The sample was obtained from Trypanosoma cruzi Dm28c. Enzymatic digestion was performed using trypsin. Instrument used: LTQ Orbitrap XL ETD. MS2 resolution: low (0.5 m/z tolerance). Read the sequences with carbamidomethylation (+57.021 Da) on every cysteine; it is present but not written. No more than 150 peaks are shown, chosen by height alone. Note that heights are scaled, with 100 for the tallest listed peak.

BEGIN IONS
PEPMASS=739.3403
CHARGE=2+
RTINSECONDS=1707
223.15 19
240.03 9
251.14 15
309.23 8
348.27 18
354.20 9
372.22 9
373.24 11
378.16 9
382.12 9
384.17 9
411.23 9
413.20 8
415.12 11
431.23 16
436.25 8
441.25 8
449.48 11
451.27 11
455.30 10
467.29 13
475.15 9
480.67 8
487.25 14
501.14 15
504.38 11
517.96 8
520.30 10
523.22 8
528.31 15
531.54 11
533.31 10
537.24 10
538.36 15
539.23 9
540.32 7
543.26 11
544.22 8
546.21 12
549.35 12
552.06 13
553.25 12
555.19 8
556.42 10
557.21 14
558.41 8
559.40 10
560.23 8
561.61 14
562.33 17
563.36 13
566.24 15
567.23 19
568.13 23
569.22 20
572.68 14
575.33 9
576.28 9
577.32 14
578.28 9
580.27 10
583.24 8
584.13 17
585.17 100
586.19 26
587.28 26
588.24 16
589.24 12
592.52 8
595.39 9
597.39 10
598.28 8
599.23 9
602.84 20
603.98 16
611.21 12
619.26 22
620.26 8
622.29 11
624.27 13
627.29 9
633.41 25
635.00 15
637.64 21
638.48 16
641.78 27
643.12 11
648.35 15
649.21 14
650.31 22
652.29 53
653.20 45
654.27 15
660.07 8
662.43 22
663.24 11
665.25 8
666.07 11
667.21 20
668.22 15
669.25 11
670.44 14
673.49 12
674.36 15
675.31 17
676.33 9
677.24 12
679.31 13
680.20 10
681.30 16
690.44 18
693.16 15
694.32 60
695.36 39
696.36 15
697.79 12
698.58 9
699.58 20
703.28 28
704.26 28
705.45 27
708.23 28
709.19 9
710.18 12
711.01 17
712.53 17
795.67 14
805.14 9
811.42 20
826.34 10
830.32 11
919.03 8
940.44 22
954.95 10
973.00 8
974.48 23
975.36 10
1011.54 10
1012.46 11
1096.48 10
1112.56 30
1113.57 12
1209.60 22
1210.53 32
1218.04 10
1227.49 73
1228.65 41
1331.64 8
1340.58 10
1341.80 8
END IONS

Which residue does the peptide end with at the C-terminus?
The residue is lysine (K).

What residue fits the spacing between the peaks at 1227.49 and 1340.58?
Gap of 113.09 observed, consistent with residue mass 113.08 for leucine or isoleucine (L/I).

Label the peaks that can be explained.
  504.38 y4
  667.21 y5
  940.44 y7
  1011.54 y8
  1112.56 y9
  1227.49 y10
  1340.58 y11
  251.14 b2
  467.29 b4
  538.36 b5
  811.42 b7
  974.48 b8
  1331.64 b11
  1210.53 y10-NH3
  348.27 b3-H2O
  520.30 b5-H2O
  223.15 a2
  975.36 b8 iso1
  1113.57 y9 iso1
  1228.65 y10 iso1

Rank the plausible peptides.
HIDTACIYNNEK - 99%

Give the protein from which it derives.
9,11-endoperoxide prostaglandin H2 reductase (AKR, A0A345IT30), residues 46 to 57 (other genes whose proteins hold it: 3).

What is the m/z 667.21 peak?
The ion at m/z 667.21 is y5, corresponding to the last 5 residues (YNNEK), charge 1+.

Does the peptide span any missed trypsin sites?
None present.

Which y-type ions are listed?
y4, y5, y7, y8, y9, y10 and y11.